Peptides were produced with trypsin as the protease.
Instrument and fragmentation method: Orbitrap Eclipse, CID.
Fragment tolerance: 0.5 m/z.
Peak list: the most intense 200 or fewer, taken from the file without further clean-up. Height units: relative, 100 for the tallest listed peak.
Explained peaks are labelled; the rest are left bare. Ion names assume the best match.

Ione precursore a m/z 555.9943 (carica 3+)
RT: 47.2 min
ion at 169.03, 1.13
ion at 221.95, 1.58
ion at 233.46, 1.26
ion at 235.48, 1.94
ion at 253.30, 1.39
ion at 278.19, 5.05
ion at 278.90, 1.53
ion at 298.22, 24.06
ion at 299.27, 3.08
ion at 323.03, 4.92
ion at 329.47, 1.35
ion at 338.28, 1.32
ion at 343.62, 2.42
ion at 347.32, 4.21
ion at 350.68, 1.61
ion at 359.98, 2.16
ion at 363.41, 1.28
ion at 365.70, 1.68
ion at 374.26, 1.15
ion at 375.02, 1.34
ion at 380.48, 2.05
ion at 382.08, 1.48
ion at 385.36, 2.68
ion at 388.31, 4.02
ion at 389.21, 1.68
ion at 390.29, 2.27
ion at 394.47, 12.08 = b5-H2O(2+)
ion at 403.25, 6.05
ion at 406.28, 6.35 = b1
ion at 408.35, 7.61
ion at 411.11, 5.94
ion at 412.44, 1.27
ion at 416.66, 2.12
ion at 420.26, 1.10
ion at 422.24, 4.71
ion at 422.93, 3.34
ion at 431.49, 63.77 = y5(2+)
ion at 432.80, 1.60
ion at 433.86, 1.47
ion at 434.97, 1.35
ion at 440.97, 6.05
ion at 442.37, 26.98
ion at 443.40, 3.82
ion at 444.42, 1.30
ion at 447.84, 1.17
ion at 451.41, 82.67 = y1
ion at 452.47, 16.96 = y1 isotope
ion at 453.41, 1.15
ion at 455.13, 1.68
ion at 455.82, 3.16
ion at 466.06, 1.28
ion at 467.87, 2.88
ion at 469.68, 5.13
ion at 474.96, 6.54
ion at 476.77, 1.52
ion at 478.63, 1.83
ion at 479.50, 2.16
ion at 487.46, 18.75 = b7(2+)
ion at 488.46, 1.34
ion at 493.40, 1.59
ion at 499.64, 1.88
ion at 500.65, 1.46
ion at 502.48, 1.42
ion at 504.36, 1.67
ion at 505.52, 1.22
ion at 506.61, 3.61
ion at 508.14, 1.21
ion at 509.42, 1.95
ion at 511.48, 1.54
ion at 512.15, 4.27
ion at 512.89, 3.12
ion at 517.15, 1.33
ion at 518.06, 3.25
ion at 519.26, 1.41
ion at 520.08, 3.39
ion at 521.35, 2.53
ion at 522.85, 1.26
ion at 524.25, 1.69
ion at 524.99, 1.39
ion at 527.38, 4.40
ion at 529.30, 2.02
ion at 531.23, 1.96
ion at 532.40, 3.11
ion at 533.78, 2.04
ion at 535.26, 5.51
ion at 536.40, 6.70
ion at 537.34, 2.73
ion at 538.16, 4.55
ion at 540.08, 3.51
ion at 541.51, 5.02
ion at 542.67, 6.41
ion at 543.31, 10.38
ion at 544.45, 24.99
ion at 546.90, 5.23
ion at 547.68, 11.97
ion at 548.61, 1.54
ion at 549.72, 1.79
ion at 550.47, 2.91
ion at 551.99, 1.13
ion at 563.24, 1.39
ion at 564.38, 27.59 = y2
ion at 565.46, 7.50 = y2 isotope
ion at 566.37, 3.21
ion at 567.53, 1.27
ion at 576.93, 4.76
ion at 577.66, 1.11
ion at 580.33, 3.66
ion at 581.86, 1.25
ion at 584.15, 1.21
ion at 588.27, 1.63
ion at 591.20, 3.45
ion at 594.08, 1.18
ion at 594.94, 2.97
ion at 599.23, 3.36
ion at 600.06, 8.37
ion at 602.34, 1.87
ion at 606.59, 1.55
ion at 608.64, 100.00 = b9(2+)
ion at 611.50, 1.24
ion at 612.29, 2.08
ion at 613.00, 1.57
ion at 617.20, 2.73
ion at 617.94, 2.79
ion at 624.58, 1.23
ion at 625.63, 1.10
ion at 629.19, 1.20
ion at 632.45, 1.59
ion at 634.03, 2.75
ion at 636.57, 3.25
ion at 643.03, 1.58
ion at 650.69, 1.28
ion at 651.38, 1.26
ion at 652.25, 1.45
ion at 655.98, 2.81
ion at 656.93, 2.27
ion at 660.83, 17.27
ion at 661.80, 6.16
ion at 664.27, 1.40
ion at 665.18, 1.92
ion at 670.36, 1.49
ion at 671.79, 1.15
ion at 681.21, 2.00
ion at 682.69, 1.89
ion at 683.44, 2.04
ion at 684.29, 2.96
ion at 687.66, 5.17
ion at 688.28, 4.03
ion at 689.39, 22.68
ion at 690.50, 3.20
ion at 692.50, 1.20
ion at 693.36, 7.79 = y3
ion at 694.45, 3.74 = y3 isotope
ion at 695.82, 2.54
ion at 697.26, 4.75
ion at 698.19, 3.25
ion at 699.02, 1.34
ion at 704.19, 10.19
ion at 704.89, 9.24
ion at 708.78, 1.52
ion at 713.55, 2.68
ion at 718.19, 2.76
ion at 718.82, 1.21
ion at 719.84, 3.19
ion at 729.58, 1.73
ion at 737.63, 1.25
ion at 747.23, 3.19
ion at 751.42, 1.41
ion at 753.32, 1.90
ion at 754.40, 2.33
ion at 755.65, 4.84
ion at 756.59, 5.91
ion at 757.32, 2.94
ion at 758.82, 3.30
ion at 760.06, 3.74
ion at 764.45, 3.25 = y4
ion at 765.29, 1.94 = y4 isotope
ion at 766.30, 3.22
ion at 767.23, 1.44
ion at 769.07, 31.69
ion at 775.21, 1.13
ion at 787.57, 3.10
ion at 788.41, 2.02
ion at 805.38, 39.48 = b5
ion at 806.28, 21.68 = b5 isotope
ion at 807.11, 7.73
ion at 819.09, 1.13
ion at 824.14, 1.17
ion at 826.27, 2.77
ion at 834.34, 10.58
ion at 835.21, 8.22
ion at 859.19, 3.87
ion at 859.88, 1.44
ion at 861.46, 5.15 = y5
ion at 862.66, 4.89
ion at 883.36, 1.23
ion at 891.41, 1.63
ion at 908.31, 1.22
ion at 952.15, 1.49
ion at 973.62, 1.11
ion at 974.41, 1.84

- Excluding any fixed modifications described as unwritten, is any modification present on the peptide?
  Yes. On the peptide: a TMTpro tag on the N-terminus and a TMTpro tag on K10.

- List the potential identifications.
  (tmtpro)-TPNTSPAELK(tmtpro) - 99%

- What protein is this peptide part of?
  Vitamin D-binding protein (Gc, P21614), residues 430 to 439.

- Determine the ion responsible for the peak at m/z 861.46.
  m/z 861.46 corresponds to y5, i.e. the last 5 residues (PAELK), charge 1+.

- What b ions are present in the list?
  b1, b5, b7 and b9.

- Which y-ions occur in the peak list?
  y1, y2, y3, y4 and y5.